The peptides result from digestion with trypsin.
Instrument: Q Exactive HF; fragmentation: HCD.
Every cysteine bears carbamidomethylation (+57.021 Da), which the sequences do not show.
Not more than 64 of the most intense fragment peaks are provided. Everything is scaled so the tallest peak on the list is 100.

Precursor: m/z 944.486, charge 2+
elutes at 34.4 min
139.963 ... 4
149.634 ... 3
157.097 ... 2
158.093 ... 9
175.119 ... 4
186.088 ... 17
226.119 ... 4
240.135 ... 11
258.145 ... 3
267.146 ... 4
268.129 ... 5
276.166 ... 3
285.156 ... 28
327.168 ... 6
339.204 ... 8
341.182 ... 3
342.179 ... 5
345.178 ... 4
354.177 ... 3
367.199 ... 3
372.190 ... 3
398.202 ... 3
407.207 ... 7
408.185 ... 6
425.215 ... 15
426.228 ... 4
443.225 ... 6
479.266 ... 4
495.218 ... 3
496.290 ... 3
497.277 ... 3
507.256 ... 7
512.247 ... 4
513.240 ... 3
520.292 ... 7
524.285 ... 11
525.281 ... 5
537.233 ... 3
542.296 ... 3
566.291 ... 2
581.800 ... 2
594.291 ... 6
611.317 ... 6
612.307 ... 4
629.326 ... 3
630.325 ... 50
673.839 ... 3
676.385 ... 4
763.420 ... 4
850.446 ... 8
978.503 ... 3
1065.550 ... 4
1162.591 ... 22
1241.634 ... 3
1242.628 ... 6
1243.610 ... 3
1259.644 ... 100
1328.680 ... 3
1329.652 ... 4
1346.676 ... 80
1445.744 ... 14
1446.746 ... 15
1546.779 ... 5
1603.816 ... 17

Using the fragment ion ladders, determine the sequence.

The precursor's neutral mass is 1886.957 Da, given m/z 944.486 and charge 2+.

In the y series, reading runs from the C-terminus and begins at water plus a proton (19.018):
y1 175.119: +156.101 = R
y2 276.166: +101.047 = T
y3 407.207: +131.041 = M
y4 520.292: +113.085 = L/I
y? 676.385: +156.093 = maybe R, or G + V; order not shown
y? 763.420: +87.035 = S
y? 850.446: +87.026 = S
y? 978.503: +128.057 = Q
y? 1162.591: +184.088 = maybe P + S; order not shown
y? 1259.644: +97.053 = P
y? 1346.676: +87.032 = S
y? 1445.744: +99.068 = V
y? 1546.779: +101.035 = T
y? 1603.816: +57.037 = G
Gap between the last y ion and the whole peptide (MH+): 284.15 = maybe Q + R; order not shown

b series, read from the N-terminus, starting from a proton (1.007):
b2 186.088: +185.081 = maybe A + N, or G + Q; order not shown
b3 285.156: +99.068 = V
b4 342.179: +57.023 = G
b5 443.225: +101.046 = T
b6 542.296: +99.071 = V
b7 629.326: +87.030 = S

Together the steps give [185.081]VGTVSP[184.088]QSS[156.093]LMTR, with each open stretch written as its mass. Mass does not tell L from I, so L stands for either.

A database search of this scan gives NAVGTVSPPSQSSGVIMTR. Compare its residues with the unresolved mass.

- NA: calculated 185.080, observed 185.081
- PS: calculated 184.085, observed 184.088
- GV: calculated 156.090, observed 156.093
Its calculated mass is 1886.952 Da, and the precursor gives 1886.957.

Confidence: 99%
Explained peaks:
| m/z | ion |
|---|---|
| 175.119 | y1 |
| 276.166 | y2 |
| 407.207 | y3 |
| 520.292 | y4 |
| 676.385 | y6 |
| 763.420 | y7 |
| 850.446 | y8 |
| 978.503 | y9 |
| 1162.591 | y11 |
| 581.800 | y11 2+ |
| 1259.644 | y12 |
| 630.325 | y12 2+ |
| 1346.676 | y13 |
| 673.839 | y13 2+ |
| 1445.744 | y14 |
| 1546.779 | y15 |
| 1603.816 | y16 |
| 186.088 | b2 |
| 285.156 | b3 |
| 342.179 | b4 |
| 443.225 | b5 |
| 542.296 | b6 |
| 629.326 | b7 |
| 1241.634 | y12-H2O |
| 1242.628 | y12-NH3 |
| 1329.652 | y13-NH3 |
| 267.146 | b3-H2O |
| 268.129 | b3-NH3 |
| 425.215 | b5-H2O |
| 524.285 | b6-H2O |
| 611.317 | b7-H2O |
| 158.093 | a2 |
| 157.097 | internal VG |
| 240.135 | internal VGT-H2O |
| 258.145 | internal VGT |
| 345.178 | internal GTVS |
| 1446.746 | y14 iso1 |